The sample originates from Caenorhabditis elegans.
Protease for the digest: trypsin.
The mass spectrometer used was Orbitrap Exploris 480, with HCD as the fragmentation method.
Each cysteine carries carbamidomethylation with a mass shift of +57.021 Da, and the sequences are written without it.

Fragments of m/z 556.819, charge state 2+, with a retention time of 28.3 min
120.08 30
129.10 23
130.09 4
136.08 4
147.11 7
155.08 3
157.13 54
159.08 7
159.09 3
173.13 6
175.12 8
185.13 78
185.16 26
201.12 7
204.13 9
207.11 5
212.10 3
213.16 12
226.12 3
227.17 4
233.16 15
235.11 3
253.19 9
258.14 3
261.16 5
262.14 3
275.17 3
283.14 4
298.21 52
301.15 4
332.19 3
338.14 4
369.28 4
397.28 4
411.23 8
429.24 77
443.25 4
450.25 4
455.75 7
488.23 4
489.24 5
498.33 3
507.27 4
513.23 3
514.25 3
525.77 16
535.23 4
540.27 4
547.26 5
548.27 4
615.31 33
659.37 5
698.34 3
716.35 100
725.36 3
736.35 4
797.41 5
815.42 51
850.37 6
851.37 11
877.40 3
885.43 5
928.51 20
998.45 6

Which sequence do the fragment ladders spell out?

Precursor m/z 556.819, charge 2+, neutral mass 1111.623 Da.

y series, read from the C-terminus, beginning at water plus a proton (19.018):
y1 147.11: +128.09 = K
y2 204.13: +57.02 = G
y3 275.17: +71.04 = A
y4 332.19: +57.02 = G
y5 429.24: +97.05 = P
y 615.31: +186.07 = maybe W, or A + D, or E + G; order not shown
y 716.35: +101.04 = T
y 815.42: +99.07 = V
y 928.51: +113.09 = L/I
Step from the last y ion to MH+: 184.12 = maybe A + L/I; order not shown

Take a proton (1.007) as the start and read the b series from the N-terminus:
b2 185.13: +184.12 = maybe A + L/I; order not shown
b3 298.21: +113.08 = L/I
b4 397.28: +99.07 = V
b5 498.33: +101.05 = T

From these steps alone: <gap 184.12>LVT<gap 186.07>PGAGK. L is written for L/I.

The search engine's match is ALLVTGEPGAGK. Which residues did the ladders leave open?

AL weighs 184.121, for the gap of 184.12.
GE weighs 186.064, for the gap of 186.07.
Whole peptide: calculated 1111.624 Da, measured 1111.623.

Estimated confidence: 99%
Explained peaks:
- y1-18, 129.10
- y1-17, 130.09
- y1, 147.11
- int PG, 155.08
- a2, 157.13
- int TG, 159.08
- int VT-28, 173.13
- b2, 185.13
- int LV-28, 185.16
- int VT, 201.12
- y2, 204.13
- int LV, 213.16
- int PGA, 226.12
- int LL, 227.17
- y3-17, 258.14
- y3, 275.17
- int PGAG, 283.14
- b3, 298.21
- y4, 332.19
- a4, 369.28
- b4, 397.28
- y5, 429.24
- y10-18^2+, 455.75
- b5, 498.33
- y6-18, 540.27
- y7, 615.31
- y8-18, 698.34
- y8, 716.35
- y9-18, 797.41
- y9, 815.42
- y10, 928.51